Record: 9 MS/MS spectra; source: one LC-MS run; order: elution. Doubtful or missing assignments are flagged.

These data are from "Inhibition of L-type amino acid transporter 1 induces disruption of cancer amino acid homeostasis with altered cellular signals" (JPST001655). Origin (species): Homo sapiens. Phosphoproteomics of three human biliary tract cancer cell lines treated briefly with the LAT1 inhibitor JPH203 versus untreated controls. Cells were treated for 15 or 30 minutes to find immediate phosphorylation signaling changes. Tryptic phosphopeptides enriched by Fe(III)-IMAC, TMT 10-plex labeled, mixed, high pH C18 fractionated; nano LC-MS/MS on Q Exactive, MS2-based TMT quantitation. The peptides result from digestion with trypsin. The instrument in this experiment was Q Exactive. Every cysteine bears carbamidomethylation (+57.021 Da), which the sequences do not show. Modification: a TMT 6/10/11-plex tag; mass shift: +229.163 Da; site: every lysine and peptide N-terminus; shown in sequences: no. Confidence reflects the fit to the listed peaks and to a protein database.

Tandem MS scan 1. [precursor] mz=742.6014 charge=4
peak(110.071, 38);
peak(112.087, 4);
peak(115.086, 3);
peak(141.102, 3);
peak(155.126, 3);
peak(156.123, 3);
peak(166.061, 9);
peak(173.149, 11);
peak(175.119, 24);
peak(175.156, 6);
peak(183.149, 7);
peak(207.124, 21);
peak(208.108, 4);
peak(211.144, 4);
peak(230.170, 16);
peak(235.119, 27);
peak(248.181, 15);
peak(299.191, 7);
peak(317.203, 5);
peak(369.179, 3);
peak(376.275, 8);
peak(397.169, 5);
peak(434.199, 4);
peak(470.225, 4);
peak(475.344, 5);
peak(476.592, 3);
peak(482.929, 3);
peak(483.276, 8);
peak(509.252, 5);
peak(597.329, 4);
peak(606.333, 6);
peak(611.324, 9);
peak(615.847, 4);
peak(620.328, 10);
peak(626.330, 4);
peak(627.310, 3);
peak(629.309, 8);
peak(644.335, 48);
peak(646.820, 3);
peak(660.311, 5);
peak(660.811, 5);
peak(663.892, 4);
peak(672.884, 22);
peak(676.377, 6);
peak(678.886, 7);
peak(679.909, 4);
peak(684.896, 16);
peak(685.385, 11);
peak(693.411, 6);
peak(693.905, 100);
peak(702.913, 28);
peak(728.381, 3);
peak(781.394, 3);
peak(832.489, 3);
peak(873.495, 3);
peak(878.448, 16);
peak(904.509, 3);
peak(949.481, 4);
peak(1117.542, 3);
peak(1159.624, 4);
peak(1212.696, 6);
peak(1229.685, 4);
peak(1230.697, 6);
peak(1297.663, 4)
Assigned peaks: 175.119 -> y1; 434.199 -> y4; 644.335 -> y6; 781.394 -> y7; 878.448 -> y8; 949.481 -> y9; 1159.624 -> y11; 397.169 -> b1; 369.179 -> b4++; 660.311 -> b10++; 626.330 -> y6-H2O; 627.310 -> y6-NH3; 483.276 -> b3-H3PO4; 873.495 -> b6-H3PO4; 611.324 -> b10-H3PO4++; 728.381 -> b12-H3PO4++; 470.225 -> int PISGD; 110.071 -> imm. H; 112.087 -> imm. R-NH3; 230.170 -> tag ion; 660.811 -> b10++ iso1
Leading candidate: S[Phospho]PSRPHPGGHPHSS[Phospho]PLAPHPISGDR selected as M+1
Reliability: tentative
Not ruled out: S[Phospho]PSRPHPGGHPHS[Phospho]SPLAPHPISGDR selected as M+1 (speculative); SPS[Phospho]RPHPGGHPHSS[Phospho]PLAPHPISGDR selected as M+1 (speculative); SPS[Phospho]RPHPGGHPHS[Phospho]SPLAPHPISGDR selected as M+1 (speculative)

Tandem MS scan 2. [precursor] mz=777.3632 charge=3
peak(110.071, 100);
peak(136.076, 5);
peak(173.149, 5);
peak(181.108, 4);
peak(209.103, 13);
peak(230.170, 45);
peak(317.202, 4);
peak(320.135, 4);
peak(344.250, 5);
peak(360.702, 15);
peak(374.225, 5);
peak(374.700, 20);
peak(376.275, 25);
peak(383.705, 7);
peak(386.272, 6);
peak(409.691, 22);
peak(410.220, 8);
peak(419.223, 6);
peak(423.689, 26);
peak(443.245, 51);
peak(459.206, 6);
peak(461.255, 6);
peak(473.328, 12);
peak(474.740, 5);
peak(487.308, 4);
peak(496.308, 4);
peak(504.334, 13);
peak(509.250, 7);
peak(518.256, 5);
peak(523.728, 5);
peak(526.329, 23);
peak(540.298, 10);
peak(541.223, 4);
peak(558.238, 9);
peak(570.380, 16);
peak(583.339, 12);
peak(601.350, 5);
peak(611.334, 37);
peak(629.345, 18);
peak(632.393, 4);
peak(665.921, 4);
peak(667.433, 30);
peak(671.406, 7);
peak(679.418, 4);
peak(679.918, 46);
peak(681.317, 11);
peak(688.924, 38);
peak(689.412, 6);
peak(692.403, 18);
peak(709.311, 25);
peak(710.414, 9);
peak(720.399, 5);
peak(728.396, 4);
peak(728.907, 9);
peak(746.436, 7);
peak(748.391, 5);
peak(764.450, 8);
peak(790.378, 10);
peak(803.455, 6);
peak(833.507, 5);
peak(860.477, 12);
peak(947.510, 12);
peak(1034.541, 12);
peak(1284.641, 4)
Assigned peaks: 376.275 -> y1; 504.334 -> y2; 632.393 -> y3; 689.412 -> y4; 746.436 -> y5; 803.455 -> y6; 860.477 -> y7; 947.510 -> y8; 1034.541 -> y9; 1284.641 -> y11; 317.202 -> b1; 374.225 -> b2; 541.223 -> b3; 709.311 -> b5; 423.689 -> b6++; 459.206 -> b7++; 523.728 -> b8++; 487.308 -> y2-NH3; 671.406 -> y4-H2O; 443.245 -> b3-H3PO4; 540.298 -> b4-H3PO4; 611.334 -> b5-H3PO4; 748.391 -> b6-H3PO4; 374.700 -> b6-H3PO4++; 410.220 -> b7-H3PO4++; 474.740 -> b8-H3PO4++; 518.256 -> b9-H3PO4++; 558.238 -> b9-H2O++; 681.317 -> a5; 181.108 -> int AH-CO; 209.103 -> int AH; 110.071 -> imm. H; 136.076 -> imm. Y; 230.170 -> tag ion
Leading candidate: SGS[Phospho]PAHAESYSSGGGGQQK
Reliability: firm
Not ruled out: none close

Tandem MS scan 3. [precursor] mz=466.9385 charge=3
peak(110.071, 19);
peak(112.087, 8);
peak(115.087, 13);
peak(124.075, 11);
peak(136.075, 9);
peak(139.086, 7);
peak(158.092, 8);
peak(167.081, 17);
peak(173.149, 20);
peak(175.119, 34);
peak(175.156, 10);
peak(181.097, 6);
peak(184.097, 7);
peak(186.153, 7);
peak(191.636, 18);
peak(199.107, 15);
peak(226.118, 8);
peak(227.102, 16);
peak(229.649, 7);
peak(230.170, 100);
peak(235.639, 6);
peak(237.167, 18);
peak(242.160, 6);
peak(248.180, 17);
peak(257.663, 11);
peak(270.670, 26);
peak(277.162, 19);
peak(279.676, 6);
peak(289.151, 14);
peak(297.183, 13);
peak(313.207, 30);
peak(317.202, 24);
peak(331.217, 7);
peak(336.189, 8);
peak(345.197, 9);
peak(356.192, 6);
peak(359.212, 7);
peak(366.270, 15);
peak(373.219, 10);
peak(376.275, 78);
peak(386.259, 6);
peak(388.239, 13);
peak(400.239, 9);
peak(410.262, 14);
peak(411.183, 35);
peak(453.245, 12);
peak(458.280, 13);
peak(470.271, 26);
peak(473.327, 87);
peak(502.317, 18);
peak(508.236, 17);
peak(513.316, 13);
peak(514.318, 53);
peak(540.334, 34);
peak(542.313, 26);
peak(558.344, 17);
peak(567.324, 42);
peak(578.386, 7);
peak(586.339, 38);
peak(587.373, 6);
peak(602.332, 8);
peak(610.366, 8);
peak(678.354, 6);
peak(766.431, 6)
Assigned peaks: 376.275 -> y1; 473.327 -> y2; 237.167 -> y2++; 587.373 -> y3; 317.202 -> b1; 586.339 -> b4; 400.239 -> b2-H2O; 558.344 -> a4; 230.170 -> tag ion
Leading candidate: STS[Dehydrated]VPENPK
Reliability: tentative
Not ruled out: ST[Dehydrated]SVPENPK (tentative)

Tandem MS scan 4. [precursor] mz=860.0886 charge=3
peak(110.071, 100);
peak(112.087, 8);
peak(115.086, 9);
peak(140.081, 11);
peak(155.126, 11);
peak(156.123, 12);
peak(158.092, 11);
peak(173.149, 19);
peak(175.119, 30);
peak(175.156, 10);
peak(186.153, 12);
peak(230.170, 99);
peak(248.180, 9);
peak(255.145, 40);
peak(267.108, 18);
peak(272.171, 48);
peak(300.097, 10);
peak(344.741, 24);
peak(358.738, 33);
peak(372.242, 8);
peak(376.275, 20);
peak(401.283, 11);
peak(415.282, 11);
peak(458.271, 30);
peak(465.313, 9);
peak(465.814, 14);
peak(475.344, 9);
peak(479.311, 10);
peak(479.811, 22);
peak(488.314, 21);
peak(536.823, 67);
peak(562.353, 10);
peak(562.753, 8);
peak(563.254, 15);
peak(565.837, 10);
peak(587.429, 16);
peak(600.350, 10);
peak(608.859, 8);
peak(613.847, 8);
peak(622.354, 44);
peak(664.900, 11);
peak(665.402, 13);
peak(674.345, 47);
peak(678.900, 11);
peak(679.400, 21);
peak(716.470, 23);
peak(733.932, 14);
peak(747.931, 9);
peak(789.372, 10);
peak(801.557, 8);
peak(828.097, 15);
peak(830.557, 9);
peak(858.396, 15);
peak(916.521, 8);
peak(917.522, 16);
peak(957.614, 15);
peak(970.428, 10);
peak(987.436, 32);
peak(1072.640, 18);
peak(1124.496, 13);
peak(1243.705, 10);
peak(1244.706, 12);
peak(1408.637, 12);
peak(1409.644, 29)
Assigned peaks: 175.119 -> y1; 272.171 -> y2; 458.271 -> y4; 674.345 -> y6; 789.372 -> y7; 587.429 -> b1; 716.470 -> b2; 358.738 -> b2++; 415.282 -> b3++; 957.614 -> b4; 479.311 -> b4++; 1072.640 -> b5; 536.823 -> b5++; 1243.705 -> b7; 622.354 -> b7++; 678.900 -> b8++; 158.092 -> y1-NH3; 255.145 -> y2-NH3; 858.396 -> y8-H3PO4; 987.436 -> y9-H3PO4; 1124.496 -> y10-H3PO4; 562.753 -> y10-H3PO4++; 1408.637 -> y13-H3PO4; 613.847 -> b7-NH3++; 801.557 -> a3; 267.108 -> int HE; 110.071 -> imm. H; 112.087 -> imm. R-NH3; 230.170 -> tag ion; 1244.706 -> b7 iso1
Leading candidate: KEIQN[Deamidated]GNLHES[Phospho]DSESVPR
Reliability: good
Not ruled out: none close

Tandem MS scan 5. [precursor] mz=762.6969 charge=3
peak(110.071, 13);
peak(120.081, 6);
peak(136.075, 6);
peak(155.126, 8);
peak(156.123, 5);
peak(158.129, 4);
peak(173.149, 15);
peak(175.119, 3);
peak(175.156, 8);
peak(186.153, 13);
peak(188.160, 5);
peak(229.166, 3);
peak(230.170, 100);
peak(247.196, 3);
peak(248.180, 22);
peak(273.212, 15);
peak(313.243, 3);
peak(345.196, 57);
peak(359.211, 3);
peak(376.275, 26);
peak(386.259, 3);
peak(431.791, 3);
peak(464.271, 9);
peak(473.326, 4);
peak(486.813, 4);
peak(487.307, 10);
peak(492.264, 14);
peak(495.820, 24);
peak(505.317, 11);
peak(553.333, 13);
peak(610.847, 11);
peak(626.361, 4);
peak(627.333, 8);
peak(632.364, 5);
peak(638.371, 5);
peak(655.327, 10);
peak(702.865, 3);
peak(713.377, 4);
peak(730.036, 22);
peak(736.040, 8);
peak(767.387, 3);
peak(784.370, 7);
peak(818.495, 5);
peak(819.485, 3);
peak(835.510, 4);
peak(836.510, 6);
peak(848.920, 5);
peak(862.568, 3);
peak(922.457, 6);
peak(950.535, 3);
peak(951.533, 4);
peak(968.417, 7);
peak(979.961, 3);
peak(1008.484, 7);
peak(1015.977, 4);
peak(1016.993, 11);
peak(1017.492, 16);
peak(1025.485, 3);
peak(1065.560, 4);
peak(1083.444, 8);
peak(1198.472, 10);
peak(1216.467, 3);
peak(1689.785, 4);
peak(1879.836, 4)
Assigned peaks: 376.275 -> y1; 505.317 -> y2; 862.568 -> y3; 431.791 -> y3++; 495.820 -> y4++; 553.333 -> y5++; 610.847 -> y6++; 345.196 -> b1; 492.264 -> b2; 487.307 -> y2-H2O; 486.813 -> y4-H2O++; 702.865 -> y8-H2O++; 767.387 -> y9-H2O++; 464.271 -> a2; 730.036 -> precursor-H3PO4+++; 120.081 -> imm. F; 136.075 -> imm. Y; 230.170 -> tag ion
Leading candidate: N[Deamidated]FY[Phospho]ESDDDQKEK
Reliability: fair
Not ruled out: none close

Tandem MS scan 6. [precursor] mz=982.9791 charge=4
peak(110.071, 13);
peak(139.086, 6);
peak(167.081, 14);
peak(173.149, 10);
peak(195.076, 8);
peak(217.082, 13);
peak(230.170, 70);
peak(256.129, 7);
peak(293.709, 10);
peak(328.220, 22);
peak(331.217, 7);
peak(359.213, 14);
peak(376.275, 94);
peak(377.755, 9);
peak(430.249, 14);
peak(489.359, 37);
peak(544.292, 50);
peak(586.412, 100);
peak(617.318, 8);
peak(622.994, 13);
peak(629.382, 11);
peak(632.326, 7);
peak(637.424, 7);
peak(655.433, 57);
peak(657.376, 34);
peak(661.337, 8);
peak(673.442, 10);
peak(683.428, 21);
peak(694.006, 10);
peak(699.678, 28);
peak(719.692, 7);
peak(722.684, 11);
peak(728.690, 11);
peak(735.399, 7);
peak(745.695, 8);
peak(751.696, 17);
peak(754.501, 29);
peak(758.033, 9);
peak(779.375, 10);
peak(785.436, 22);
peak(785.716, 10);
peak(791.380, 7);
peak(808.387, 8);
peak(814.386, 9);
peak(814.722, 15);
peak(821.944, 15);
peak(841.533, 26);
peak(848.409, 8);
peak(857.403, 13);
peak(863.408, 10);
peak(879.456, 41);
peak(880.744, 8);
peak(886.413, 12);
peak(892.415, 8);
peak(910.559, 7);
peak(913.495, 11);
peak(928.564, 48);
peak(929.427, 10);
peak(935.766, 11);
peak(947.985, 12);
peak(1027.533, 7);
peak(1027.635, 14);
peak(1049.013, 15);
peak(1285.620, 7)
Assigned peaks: 376.275 -> y1; 489.359 -> y2; 586.412 -> y3; 293.709 -> y3++; 359.213 -> b1; 430.249 -> b2; 544.292 -> b3; 657.376 -> b4; 785.436 -> b5; 913.495 -> b6; 1027.533 -> b7; 1285.620 -> b9; 821.944 -> b10++; 655.433 -> y4-H3PO4; 735.399 -> y4-H2O; 328.220 -> y4-H3PO4++; 754.501 -> y5-H3PO4; 377.755 -> y5-H3PO4++; 841.533 -> y6-H3PO4; 928.564 -> y7-H3PO4; 1027.635 -> y8-H3PO4; 331.217 -> a1; 629.382 -> a4; 217.082 -> int SE; 110.071 -> imm. H; 230.170 -> tag ion
Leading candidate: EANLQQNEEKNHSDSSTSESEVSSVS[Phospho]PLK selected as M+1
Reliability: firm
Not ruled out: none close

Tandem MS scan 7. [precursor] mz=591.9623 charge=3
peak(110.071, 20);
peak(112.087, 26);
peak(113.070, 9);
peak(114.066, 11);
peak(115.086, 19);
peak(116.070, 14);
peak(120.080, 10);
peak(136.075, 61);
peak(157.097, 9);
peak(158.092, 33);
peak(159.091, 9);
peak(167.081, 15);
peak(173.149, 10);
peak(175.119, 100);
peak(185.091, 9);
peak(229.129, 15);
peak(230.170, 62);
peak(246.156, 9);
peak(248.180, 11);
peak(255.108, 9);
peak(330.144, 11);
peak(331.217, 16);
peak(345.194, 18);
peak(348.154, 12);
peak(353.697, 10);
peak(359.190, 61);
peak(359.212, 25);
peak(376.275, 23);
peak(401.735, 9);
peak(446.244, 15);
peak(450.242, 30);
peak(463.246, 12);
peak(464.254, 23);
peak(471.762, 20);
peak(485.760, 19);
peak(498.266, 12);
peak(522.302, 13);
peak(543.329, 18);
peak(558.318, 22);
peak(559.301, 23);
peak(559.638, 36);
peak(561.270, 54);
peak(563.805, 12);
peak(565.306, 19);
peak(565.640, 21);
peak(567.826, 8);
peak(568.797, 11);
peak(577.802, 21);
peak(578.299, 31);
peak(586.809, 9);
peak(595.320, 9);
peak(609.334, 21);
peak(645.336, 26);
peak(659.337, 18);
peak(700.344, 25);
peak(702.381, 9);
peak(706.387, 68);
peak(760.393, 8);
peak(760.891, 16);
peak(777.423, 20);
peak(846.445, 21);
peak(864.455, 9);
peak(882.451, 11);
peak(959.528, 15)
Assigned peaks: 175.119 -> y1; 246.156 -> y2; 522.302 -> y4; 609.334 -> y5; 706.387 -> y6; 353.697 -> y6++; 777.423 -> y7; 864.455 -> y8; 359.212 -> b1; 158.092 -> y1-NH3; 229.129 -> y2-NH3; 760.393 -> y7-NH3; 846.445 -> y8-H2O; 959.528 -> y9-H2O; 558.318 -> y10-H2O++; 450.242 -> b6-H3PO4++; 485.760 -> b7-H3PO4++; 577.802 -> b9-H3PO4++; 659.337 -> b10-H3PO4++; 331.217 -> a1; 559.301 -> precursor-H3PO4+++; 157.097 -> int PS-CO; 167.081 -> int PS-H2O; 185.091 -> int PS; 330.144 -> int PSY-H2O; 348.154 -> int PSY; 112.087 -> imm. R-NH3; 136.075 -> imm. Y; 230.170 -> tag ion; 559.638 -> precursor-H3PO4+++ iso1
Leading candidate: ES[Phospho]N[Deamidated]RLSAPSYLAR
Reliability: good
Not ruled out: none close

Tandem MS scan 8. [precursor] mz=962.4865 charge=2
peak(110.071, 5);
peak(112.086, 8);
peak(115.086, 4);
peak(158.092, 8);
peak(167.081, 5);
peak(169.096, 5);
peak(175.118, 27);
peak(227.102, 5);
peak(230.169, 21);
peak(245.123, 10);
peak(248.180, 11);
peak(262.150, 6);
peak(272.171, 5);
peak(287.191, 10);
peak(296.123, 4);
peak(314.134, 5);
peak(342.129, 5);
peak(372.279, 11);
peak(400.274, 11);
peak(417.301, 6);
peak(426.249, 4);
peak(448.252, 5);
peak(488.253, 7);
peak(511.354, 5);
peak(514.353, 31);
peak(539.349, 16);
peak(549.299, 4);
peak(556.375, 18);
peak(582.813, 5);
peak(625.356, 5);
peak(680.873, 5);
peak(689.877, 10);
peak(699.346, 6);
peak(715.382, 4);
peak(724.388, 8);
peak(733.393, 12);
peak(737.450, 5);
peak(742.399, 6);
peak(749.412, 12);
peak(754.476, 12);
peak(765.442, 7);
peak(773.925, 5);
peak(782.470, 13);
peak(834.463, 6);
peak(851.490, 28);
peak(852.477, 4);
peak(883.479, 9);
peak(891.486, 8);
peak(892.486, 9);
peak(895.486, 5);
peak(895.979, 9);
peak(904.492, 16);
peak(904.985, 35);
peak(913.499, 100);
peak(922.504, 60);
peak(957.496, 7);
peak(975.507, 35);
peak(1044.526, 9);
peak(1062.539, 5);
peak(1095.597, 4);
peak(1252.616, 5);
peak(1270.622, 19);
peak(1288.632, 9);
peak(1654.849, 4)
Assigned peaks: 175.118 -> y1; 262.150 -> y2; 448.252 -> y4; 549.299 -> y5; 749.412 -> y7; 975.507 -> y9; 488.253 -> y9++; 287.191 -> b1; 400.274 -> b2; 556.375 -> b3; 782.470 -> b5; 158.092 -> y1-NH3; 245.123 -> y2-NH3; 957.496 -> y9-H2O; 1044.526 -> y10-H3PO4; 1270.622 -> y12-H3PO4; 539.349 -> b3-NH3; 765.442 -> b5-NH3; 851.490 -> b6-H3PO4; 582.813 -> b9-H3PO4++; 689.877 -> b11-H3PO4++; 733.393 -> b12-H3PO4++; 372.279 -> a2; 754.476 -> a5; 913.499 -> precursor-H3PO4++; 227.102 -> int PE; 296.123 -> int PES-H2O; 314.134 -> int PES; 112.086 -> imm. R-NH3; 230.169 -> tag ion
Leading candidate: GLRPES[Phospho]PESLTSVSR
Reliability: firm
Not ruled out: none close

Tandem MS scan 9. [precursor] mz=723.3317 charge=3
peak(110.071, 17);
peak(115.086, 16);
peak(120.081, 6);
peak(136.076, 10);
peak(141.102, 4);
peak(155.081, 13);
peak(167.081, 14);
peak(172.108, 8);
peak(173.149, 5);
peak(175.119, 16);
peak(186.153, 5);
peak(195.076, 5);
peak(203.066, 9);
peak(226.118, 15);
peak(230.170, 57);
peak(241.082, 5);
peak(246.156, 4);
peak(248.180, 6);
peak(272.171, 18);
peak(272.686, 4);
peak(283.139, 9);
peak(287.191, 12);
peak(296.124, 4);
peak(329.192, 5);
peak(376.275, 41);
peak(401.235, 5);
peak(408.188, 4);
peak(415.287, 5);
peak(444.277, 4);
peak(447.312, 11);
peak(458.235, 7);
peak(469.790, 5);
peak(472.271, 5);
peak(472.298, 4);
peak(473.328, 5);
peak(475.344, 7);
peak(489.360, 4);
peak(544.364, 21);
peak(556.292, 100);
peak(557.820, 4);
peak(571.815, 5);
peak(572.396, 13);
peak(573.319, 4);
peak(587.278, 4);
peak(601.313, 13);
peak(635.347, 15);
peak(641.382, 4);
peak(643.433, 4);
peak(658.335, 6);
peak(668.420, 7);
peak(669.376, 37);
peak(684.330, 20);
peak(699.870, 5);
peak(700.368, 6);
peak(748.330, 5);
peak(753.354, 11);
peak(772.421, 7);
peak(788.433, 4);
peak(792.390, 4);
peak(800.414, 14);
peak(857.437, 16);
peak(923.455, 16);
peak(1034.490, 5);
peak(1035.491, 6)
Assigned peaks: 175.119 -> y1; 246.156 -> y2; 748.330 -> y6; 287.191 -> b1; 556.292 -> b4; 669.376 -> b5; 800.414 -> b6; 857.437 -> b7; 329.192 -> y3-CH4SO; 458.235 -> y4-CH4SO; 587.278 -> y5-CH4SO; 684.330 -> y6-CH4SO; 641.382 -> a5; 772.421 -> a6; 283.139 -> int GPQ; 230.170 -> tag ion
Leading candidate: GPGDLMGPQGLS[Phospho]PEEM[Oxidation]AR selected as M+1
Reliability: good
Not ruled out: none close